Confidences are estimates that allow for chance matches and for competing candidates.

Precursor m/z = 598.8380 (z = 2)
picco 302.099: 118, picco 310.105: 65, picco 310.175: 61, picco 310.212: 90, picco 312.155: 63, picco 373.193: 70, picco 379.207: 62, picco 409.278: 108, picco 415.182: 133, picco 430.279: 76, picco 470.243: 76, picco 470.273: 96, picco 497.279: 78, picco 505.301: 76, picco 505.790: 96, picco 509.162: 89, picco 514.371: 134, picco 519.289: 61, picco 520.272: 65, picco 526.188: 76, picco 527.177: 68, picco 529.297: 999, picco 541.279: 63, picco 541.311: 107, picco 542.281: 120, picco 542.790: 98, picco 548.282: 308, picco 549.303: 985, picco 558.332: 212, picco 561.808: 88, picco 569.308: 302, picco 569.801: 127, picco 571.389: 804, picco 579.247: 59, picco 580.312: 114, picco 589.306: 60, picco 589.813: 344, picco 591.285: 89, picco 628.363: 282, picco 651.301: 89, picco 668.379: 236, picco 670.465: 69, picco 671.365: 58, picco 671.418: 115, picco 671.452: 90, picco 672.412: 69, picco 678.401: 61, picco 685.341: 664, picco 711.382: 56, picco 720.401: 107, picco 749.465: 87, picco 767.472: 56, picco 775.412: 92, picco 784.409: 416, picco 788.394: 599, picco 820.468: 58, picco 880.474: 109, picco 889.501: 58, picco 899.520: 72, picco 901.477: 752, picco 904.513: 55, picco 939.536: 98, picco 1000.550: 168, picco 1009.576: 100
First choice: VPVLC(+57.02)VPVDAK
Estimated probability: 0.99
Could also be: none in contention
Modifications: carbamidomethylation on C5 | Elemental formula: C54H93N13O15S | Calculated monoisotopic mass: 1195.6635 Da | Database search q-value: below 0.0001
Matched peaks: int PVL (310.21); int PVD (312.16); b4 (409.28); int PVLC(+57.02) (470.24); y5 (529.30); a5 (541.31); y10++ (549.30); b5 (569.31); y6 (628.36); b6 (668.38); y7 (788.39); y8 (901.48); y9 (1000.55)

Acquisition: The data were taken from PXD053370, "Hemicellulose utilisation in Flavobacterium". The biological source of the sample is Flavobacterium sp. F52. The sample: strain: DSM2064 (UW101); material: whole cells; medium: minimal A medium with xyloglucan. The protease here was trypsin. Acquisition instrument: Orbitrap Fusion.